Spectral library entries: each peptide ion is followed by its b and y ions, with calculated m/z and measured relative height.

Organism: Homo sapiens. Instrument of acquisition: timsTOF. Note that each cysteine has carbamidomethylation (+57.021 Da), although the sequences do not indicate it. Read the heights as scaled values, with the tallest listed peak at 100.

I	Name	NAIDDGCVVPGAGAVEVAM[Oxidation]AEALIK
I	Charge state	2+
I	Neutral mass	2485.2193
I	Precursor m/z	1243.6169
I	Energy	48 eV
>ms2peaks
[373.281,66%] y3, [586.247,80%] b6, [644.398,46%] y6
[746.277,35%] b7, [791.433,88%] y7, [845.346,66%] b8
[944.414,100%] b9, [961.539,28%] y9, [1041.467,62%] b10
[1169.526,47%] b12, [1226.547,59%] b13, [1260.687,31%] y12
[1297.584,34%] b14, [1317.708,45%] y13, [1542.820,75%] y16
[1641.888,50%] y17
//

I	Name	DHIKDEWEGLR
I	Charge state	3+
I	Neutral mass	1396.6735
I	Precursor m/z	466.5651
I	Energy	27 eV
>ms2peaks
[253.093,38%] b2, [288.203,45%] y2, [330.677,76%] y5++
[345.224,93%] y3, [366.177,42%] b3, [474.267,96%] y4
[494.272,19%] b4, [516.759,50%] y8++, [573.301,100%] y9++
[609.299,47%] b5, [612.288,14%] b10++, [660.346,15%] y5
[738.342,50%] b6, [789.389,19%] y6, [904.416,23%] y7
[924.421,16%] b7, [1032.511,12%] y8
//

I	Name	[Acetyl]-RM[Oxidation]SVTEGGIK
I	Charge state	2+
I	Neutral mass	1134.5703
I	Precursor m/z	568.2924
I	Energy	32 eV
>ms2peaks
[260.197,100%] y2, [374.240,51%] y4, [503.282,63%] y5
[532.255,51%] b4, [604.330,50%] y6, [703.398,32%] y7
[762.345,76%] b6, [876.388,53%] b8, [989.472,48%] b9
//

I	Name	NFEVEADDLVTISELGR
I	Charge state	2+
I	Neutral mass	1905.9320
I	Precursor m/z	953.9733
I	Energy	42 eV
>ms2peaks
[262.119,10%] b2, [345.224,9%] y3, [391.161,52%] b3
[474.267,15%] y4, [490.230,19%] b4, [561.299,100%] y5
[619.272,14%] b5, [674.383,12%] y6, [690.309,10%] b6
[775.431,82%] y7, [805.336,9%] b7, [874.499,14%] y8
[920.363,12%] b8, [987.583,15%] y9, [1033.447,22%] b9
[1102.610,19%] y10, [1132.516,14%] b10, [1217.637,14%] y11
[1233.563,15%] b11, [1288.674,16%] y12, [1417.717,9%] y13
[1516.785,14%] y14, [1645.828,13%] y15
//

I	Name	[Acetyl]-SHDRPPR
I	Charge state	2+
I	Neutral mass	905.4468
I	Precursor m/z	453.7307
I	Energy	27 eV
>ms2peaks
[369.224,100%] y3, [525.326,53%] y4, [538.237,38%] b4
[640.353,39%] y5, [732.342,28%] b6
//

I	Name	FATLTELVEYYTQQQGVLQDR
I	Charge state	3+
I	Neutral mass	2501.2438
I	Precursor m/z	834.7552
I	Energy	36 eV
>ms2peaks
[219.113,14%] b2, [290.146,14%] y2, [320.160,23%] b3
[408.222,13%] y7++, [418.204,33%] y3, [433.245,11%] b4
[472.251,9%] y8++, [531.289,69%] y4, [534.292,18%] b5
[536.281,16%] y9++, [586.805,13%] y10++, [630.357,22%] y5
[663.335,18%] b6, [668.336,16%] y11++, [687.378,100%] y6
[749.868,12%] y12++, [776.419,25%] b7, [814.389,11%] y13++
[815.437,42%] y7, [863.923,9%] y14++, [875.487,19%] b8
[943.496,44%] y8, [984.987,10%] y16++, [1004.530,8%] b9
[1035.510,11%] y17++, [1071.554,16%] y9, [1142.576,8%] y19++
[1167.593,10%] b10, [1172.602,10%] y10, [1330.656,6%] b11
[1335.665,6%] y11, [1498.729,9%] y12, [1559.763,5%] b13
[1627.771,5%] y13
//

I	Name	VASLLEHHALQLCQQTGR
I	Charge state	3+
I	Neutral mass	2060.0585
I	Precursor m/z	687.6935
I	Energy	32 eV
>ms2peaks
[333.188,36%] y3, [375.172,87%] y6++, [461.247,51%] y4
[479.759,49%] b9++, [495.743,42%] y8++, [536.301,42%] b10++
[552.285,83%] y9++, [589.305,60%] y5, [600.330,43%] b11++
[613.356,45%] b6, [656.333,49%] y11++, [656.872,50%] b12++
[724.862,33%] y12++, [749.336,100%] y6, [750.414,34%] b7
[789.384,72%] y13++, [845.926,40%] y14++, [862.420,26%] y7
[864.946,33%] b15++, [887.473,19%] b8, [902.468,26%] y15++
[945.984,30%] y16++, [958.510,33%] b9, [981.502,65%] y17++
[990.479,25%] y8, [1071.595,17%] b10, [1103.563,19%] y9
[1174.600,38%] y10, [1311.659,18%] y11, [1312.737,37%] b12
[1448.718,28%] y12
//

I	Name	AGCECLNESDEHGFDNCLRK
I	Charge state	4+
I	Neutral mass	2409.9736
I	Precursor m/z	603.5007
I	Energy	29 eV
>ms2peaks
[289.096,58%] b3, [345.689,66%] y5++, [416.298,21%] y3
[418.139,51%] b4, [505.248,70%] y8++, [573.777,100%] y9++
[578.170,82%] b5, [638.299,23%] y10++, [690.372,31%] y5
[691.254,49%] b6, [695.812,29%] y11++, [739.328,49%] y12++
[803.849,30%] y13++, [805.297,17%] b7, [805.398,47%] y6
[860.871,45%] y14++, [861.312,47%] b15++, [917.413,66%] y15++
[952.467,19%] y7, [997.428,40%] y16++, [1009.488,13%] y8
[1061.949,91%] y17++, [1146.547,24%] y9
//

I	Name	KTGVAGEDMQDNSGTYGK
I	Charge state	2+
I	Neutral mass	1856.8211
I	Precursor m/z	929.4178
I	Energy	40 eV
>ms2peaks
[457.277,42%] b5, [468.245,100%] y4, [643.341,41%] b7
[726.342,24%] y7, [758.368,37%] b8, [889.408,97%] b9
[1017.467,27%] b10, [1100.468,39%] y10, [1215.495,56%] y11
[1390.590,25%] b14, [1472.596,39%] y14
//